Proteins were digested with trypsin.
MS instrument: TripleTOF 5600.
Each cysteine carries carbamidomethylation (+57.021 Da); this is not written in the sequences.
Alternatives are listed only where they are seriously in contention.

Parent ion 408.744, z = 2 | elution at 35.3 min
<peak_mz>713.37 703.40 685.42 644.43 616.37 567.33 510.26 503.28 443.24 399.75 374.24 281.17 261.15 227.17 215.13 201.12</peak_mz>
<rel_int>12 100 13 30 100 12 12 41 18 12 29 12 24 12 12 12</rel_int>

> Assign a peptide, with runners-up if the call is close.
LSLELGGK - strong

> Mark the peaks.
261.15 = y3 | 374.24 = y4 | 503.28 = y5 | 616.37 = y6 | 703.40 = y7 | 443.24 = b4 | 399.75 = precursor-H2O^2+

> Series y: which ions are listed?
y3, y4, y5, y6 and y7.

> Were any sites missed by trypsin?
No missed sites.